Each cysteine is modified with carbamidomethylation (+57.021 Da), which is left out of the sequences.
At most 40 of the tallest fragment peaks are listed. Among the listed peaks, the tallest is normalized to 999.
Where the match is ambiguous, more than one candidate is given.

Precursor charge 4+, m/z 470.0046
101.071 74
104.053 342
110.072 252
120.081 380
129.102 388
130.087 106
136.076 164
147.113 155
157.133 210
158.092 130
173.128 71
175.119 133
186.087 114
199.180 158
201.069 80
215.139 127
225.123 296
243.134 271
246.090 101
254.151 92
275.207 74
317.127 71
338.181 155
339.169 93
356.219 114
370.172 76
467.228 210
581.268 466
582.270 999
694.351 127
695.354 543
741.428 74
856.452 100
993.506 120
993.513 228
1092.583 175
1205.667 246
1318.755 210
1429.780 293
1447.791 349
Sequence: MNAIELLVHDHETVKK 99%
Modified residues: none | Calculated monoisotopic mass: 1875.9877 Da | Error: +0.9 ppm | Bond coverage: 11 of 15 | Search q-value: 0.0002
Assignments: 104.053 immonium M, 110.072 immonium H, 129.102 y1-H2O, 130.087 y1-NH3, 147.113 y1, 246.090 b2, 275.207 y2, 317.127 b3, 356.219 internal IEL, 467.228 internal HETV, 741.428 y6, 856.452 y7, 993.513 y8, 1092.583 y9, 1205.667 y10, 1318.755 y11, 1429.780 y12-H2O, 1447.791 y12

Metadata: Digest: trypsin. Where isotope peaks gave a fragment's charge, it was converted to its singly charged m/z.